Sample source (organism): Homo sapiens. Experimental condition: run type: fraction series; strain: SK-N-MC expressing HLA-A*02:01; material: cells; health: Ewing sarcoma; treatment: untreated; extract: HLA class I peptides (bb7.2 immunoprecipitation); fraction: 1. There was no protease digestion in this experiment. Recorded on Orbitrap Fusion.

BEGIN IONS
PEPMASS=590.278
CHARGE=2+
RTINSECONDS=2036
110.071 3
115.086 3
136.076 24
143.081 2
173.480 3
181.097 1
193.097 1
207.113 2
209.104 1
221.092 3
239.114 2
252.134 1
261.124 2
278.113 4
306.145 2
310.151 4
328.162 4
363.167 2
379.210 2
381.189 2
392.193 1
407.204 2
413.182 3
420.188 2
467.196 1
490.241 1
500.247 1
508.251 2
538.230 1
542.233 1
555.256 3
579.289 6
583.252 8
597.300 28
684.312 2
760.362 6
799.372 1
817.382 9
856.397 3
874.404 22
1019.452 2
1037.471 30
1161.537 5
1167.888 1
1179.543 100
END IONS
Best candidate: AAYGGYPTAHTA
ID confidence: 0.99
PTMs: none | Chemical formula: C53H74N14O17 | Theoretical neutral mass: 1178.5356 Da | Intensity explained: 92% | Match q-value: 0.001 | Protein: Zinc finger RNA-binding protein (ZFR, Q96KR1) | Location: 104-115 | Measured neutral mass: 1178.541 Da
Matched peaks: 110.07 (Imm-H) | 115.09 (a2) | 136.08 (Imm-Y) | 143.08 (b2) | 193.10 (YG-CO internal) | 209.10 (AH internal) | 221.09 (YG internal) | 239.11 (HT internal) | 261.12 (YP internal) | 278.11 (YGG internal) | 306.15 (b3) | 310.15 (y3-H2O) | 328.16 (y3) | 363.17 (b4) | 381.19 (y4-H2O) | 392.19 (a5) | 407.20 (PTAH internal) | 420.19 (b5) | 500.25 (y5) | 508.25 (PTAHT internal) | 555.26 (a6) | 579.29 (y6-H2O) | 583.25 (b6) | 597.30 (y6) | 760.36 (y7) | 799.37 (y8-H2O) | 817.38 (y8) | 856.40 (y9-H2O) | 874.40 (y9) | 1019.45 (y10-H2O) | 1037.47 (y10) | 1179.54 (parent)